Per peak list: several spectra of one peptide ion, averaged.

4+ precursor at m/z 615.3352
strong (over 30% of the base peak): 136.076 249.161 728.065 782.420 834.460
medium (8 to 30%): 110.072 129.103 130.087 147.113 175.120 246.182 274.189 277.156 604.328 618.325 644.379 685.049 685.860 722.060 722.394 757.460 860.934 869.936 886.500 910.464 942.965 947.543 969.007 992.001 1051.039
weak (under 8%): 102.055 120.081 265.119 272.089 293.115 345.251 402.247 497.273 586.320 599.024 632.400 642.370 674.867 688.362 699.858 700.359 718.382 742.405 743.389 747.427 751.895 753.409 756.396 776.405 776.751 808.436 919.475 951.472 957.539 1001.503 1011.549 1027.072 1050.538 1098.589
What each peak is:
- y19 3+, 728.065
- a2, 249.161
- y20 3+, 782.420
- imm Y, 136.076
- y8, 834.460
- y1, 147.113
- y9, 947.543
- y2, 246.182
- b2, 277.156
- y18 3+, 685.049
- imm H, 110.072
- y1-H2O, 129.103
- y1-NH3, 130.087
- y3, 345.251
- b12 2+, 756.396
- y6, 632.400
- int. YE, 293.115
- imm E, 102.055
- y16 3+, 599.024
- y11 2+, 586.320
- y18 2+, 1027.072
- y7, 747.427
- int. YE-CO, 265.119
Hits:
1. LYEEEIRILQSHISDTSVVVK (very high)
PTMs: none
Molecular formula: C109H180N28O36
Calculated monoisotopic mass: 2457.3115 Da
Matched intensity: 61%
Protein: Keratin, type II cuticular Hb3 (KRT83, P78385)
Location: 247-267

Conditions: Taxonomy: Homo sapiens. Peptide fragmentation: HCD.